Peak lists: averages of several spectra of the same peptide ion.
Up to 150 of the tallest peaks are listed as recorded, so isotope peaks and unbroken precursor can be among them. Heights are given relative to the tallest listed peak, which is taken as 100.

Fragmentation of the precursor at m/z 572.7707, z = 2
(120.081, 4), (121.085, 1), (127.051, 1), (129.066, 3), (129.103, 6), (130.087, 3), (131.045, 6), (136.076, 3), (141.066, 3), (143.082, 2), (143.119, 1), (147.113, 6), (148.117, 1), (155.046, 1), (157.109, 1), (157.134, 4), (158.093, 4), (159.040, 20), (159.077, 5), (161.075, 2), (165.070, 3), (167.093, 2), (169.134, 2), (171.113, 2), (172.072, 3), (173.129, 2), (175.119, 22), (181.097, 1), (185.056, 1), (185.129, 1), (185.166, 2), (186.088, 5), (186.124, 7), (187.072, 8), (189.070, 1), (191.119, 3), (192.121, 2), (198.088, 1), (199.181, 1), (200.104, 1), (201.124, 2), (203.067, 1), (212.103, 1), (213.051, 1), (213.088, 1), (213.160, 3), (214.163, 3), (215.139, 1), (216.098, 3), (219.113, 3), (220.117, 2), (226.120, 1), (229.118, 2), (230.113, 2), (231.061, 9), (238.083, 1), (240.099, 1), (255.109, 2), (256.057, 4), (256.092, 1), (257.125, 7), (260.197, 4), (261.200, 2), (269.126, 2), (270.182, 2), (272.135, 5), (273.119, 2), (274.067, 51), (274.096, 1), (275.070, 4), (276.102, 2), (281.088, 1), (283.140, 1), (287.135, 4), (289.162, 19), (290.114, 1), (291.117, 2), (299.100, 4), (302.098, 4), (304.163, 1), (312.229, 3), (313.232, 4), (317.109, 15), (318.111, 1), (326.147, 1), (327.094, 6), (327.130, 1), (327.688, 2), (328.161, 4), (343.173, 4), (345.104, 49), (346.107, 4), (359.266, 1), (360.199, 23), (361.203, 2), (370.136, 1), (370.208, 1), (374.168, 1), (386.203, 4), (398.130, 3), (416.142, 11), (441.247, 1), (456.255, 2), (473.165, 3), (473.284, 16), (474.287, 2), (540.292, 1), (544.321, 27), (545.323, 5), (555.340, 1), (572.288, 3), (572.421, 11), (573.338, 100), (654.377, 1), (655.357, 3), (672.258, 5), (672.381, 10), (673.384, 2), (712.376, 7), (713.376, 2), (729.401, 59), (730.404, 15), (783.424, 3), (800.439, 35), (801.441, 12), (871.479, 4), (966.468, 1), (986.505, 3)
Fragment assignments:
129.07 → internal AG
131.05 → a1
143.08 → internal AA
157.11 → y1-18
157.13 → internal AI-28
158.09 → y1-17
159.04 → b1
159.08 → internal DA-28
175.12 → y1
185.13 → internal AI
186.09 → internal GQ
187.07 → internal DA
200.10 → internal QA
256.06 → b2-18
257.13 → internal AGQ
272.14 → y2-17
274.07 → b2
275.07 → b2 iso1
289.16 → y2
317.11 → a3
318.11 → a3 iso1
327.09 → b3-18
328.16 → internal AAGQ
343.17 → y3-17
345.10 → b3
346.11 → b3 iso1
360.20 → y3
361.20 → y3 iso1
370.21 → internal GQAI
398.13 → b4-18
416.14 → b4
456.26 → y4-17
473.17 → b5
473.28 → y4
474.29 → y4 iso1
544.32 → y5
545.32 → y5 iso1
655.36 → y6-17
672.26 → b7
672.38 → y6
673.38 → y6 iso1
712.38 → y7-17
713.38 → y7-17 iso1
729.40 → y7
730.40 → y7 iso1
800.44 → y8
801.44 → y8 iso1
871.48 → y9
986.51 → y10
ID: (carb)-DDAAGQAIANR (0.99)
Molecular formula: C44H73N17O19
Cleavages seen: 10 of 10
From protein: Flagellin (fliC, P04949)
Location: 43-53
Species: Escherichia coli
Stretches of unproven order: none

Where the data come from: Species: Escherichia coli. Fragmentation was done with HCD.